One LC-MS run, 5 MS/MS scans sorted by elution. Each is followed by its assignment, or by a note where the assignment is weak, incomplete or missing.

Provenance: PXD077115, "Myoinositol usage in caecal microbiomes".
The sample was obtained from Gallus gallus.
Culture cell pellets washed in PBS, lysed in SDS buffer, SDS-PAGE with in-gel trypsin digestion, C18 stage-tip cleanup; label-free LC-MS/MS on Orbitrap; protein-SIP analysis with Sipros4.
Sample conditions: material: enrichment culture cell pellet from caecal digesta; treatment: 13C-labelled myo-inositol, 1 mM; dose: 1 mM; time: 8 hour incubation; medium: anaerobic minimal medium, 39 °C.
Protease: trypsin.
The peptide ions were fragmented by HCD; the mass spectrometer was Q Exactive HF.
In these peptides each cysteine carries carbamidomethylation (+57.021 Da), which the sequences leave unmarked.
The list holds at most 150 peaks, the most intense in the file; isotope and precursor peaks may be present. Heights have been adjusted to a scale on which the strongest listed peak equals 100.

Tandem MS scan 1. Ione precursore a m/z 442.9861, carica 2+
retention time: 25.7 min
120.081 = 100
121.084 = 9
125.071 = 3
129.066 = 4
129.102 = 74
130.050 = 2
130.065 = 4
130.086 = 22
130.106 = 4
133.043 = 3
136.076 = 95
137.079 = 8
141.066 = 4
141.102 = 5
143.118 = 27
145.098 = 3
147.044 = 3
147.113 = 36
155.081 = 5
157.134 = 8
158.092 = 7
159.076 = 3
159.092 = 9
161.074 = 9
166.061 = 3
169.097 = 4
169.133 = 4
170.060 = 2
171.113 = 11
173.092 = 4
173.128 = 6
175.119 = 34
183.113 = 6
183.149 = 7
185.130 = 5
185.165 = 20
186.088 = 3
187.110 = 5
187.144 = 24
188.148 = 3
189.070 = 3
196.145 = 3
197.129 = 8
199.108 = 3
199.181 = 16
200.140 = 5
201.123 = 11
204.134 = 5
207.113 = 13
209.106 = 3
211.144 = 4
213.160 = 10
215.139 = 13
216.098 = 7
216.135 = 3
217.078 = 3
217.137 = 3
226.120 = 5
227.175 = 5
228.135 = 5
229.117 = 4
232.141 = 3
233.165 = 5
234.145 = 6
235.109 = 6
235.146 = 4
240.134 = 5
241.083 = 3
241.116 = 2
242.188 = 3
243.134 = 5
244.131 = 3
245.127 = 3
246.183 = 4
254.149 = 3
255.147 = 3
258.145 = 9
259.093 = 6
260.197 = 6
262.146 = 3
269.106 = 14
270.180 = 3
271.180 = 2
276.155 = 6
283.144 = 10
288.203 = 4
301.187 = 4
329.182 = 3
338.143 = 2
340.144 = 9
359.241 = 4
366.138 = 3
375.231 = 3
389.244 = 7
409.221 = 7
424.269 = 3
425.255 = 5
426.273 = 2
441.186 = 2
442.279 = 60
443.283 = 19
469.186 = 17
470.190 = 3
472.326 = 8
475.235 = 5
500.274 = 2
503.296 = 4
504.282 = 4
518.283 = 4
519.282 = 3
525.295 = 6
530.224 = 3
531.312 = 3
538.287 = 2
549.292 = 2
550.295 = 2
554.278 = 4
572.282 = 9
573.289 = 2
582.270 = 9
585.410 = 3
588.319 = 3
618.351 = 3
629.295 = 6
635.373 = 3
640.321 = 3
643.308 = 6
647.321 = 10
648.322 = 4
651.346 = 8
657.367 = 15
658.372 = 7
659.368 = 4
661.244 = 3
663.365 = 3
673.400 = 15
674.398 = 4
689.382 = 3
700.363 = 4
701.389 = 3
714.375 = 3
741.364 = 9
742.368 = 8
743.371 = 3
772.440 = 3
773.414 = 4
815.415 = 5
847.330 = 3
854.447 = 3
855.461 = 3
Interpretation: no peptide assigned

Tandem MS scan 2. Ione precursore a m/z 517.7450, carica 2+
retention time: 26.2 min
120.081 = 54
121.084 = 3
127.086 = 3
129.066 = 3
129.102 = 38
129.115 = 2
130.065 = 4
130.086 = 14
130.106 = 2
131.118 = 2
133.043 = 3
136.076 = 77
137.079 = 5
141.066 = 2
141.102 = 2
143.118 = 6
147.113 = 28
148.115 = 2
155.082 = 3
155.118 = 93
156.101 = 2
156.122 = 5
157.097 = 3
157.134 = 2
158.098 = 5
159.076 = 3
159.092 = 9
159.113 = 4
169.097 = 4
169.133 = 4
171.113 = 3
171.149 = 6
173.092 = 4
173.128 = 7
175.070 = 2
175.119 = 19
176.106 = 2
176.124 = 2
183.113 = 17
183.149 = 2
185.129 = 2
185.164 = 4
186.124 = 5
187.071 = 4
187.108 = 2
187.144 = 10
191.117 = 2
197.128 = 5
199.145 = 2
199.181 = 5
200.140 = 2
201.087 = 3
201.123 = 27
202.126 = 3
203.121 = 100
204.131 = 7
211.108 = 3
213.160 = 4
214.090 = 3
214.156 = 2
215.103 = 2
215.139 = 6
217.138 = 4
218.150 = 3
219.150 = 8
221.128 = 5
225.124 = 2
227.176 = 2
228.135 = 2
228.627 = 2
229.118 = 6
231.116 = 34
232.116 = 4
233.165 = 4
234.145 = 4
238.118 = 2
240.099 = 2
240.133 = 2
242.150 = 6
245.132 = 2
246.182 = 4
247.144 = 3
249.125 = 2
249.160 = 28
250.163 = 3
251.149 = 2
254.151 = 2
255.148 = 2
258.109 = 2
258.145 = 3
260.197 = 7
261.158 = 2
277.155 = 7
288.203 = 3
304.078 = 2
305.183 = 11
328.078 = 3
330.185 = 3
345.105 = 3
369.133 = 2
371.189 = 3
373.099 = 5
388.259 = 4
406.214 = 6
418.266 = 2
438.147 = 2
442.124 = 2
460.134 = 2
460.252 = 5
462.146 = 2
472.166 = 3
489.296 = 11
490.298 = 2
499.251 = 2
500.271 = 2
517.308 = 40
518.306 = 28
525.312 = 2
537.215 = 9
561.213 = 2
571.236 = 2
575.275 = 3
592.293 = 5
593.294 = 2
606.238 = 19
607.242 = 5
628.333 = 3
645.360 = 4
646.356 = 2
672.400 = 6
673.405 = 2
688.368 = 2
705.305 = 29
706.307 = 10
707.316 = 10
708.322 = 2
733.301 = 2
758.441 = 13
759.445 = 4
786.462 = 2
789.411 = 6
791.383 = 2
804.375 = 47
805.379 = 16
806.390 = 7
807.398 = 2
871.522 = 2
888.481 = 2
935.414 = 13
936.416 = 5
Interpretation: no peptide assigned

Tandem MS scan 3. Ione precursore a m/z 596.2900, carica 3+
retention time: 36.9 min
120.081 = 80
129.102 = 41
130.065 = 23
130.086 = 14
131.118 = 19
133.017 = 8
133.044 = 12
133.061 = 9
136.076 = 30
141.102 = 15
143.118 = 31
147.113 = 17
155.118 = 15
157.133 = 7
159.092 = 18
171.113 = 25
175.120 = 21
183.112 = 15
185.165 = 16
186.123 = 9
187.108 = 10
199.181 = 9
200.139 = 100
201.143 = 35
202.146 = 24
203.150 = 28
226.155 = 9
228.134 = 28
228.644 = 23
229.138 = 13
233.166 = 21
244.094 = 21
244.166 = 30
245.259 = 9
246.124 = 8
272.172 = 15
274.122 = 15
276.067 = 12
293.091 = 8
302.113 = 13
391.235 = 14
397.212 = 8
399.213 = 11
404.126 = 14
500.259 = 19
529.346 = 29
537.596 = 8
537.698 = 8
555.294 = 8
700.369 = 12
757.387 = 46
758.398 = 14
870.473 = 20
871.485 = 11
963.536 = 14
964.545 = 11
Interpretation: ICDQWDVLGSLTHSR, probability 0.95
Matched intensity: 18%
Order taken from the database: I1-C2, D3-V7, S10-L11, H13-S14
Peak labels:
757.387 y7
175.120 y1
870.473 y8
500.259 y4
159.092 W immonium
274.122 b2
758.398 y7+i
700.369 y6
133.044 C(cam) immonium
399.213 y3
246.124 a2

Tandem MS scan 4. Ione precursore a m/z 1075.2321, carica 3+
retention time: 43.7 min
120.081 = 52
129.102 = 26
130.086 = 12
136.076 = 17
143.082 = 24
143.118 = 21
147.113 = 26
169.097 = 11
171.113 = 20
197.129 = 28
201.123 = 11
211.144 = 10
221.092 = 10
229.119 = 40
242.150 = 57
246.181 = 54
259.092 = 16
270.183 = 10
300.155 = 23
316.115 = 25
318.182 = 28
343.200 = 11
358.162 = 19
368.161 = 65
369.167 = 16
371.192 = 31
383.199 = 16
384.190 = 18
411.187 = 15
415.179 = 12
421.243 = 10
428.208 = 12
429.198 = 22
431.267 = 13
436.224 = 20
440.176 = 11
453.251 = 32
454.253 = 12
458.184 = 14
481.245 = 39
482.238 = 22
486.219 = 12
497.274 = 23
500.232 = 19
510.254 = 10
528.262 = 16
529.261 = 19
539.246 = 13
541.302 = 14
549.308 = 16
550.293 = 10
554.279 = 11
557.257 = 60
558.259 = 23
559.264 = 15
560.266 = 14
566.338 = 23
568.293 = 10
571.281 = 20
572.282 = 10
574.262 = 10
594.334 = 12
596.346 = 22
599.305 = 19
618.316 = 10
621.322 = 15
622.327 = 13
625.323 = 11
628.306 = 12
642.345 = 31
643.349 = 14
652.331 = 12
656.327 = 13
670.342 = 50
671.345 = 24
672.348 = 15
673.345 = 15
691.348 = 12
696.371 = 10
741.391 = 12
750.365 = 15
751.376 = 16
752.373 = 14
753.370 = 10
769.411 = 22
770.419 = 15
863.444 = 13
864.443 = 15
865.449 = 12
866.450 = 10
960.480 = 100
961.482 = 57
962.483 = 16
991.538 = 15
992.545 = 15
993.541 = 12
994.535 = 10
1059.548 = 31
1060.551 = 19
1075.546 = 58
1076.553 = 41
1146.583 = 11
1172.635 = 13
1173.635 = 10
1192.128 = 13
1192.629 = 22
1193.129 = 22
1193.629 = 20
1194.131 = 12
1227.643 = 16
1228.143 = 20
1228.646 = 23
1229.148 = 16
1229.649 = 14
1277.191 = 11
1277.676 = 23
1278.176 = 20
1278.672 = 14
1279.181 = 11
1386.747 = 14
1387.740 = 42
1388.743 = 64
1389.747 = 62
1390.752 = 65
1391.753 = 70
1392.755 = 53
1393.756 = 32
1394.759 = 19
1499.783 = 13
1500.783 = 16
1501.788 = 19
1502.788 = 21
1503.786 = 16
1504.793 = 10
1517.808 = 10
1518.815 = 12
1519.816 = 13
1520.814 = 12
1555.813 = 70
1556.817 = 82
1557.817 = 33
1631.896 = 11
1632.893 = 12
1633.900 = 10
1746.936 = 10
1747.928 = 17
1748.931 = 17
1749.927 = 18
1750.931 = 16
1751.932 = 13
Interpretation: not identified

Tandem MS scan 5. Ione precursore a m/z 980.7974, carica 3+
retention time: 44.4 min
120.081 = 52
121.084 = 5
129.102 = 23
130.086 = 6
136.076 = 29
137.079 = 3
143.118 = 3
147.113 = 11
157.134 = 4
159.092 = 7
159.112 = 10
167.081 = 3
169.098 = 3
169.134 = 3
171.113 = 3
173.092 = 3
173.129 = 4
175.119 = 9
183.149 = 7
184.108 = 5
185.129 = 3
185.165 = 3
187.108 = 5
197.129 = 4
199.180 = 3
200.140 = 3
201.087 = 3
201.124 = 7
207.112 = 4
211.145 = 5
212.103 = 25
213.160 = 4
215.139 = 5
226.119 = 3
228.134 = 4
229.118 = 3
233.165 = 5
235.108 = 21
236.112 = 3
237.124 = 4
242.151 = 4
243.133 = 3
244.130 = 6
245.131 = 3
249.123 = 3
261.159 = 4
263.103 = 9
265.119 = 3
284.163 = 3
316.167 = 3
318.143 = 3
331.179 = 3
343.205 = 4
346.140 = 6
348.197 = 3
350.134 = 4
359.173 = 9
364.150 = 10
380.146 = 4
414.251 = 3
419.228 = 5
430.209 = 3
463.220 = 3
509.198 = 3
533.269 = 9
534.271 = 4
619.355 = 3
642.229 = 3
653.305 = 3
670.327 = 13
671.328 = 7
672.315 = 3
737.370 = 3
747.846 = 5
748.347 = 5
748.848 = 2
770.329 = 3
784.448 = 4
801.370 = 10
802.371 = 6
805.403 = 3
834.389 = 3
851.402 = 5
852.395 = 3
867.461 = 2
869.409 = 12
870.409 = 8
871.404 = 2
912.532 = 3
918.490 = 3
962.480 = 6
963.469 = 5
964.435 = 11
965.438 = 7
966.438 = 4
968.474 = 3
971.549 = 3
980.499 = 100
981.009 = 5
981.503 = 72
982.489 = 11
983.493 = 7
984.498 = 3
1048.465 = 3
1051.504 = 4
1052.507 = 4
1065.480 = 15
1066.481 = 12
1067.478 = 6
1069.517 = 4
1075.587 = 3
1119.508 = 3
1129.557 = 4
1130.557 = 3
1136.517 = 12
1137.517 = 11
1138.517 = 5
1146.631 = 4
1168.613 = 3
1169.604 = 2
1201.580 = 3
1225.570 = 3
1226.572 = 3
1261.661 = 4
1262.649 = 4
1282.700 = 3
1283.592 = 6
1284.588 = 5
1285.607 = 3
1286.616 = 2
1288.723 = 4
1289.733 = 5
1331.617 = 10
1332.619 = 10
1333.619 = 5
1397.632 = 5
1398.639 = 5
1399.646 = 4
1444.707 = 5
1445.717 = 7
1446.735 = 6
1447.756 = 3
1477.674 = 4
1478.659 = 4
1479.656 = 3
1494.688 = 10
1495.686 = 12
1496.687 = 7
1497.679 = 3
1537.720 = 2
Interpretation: no confident match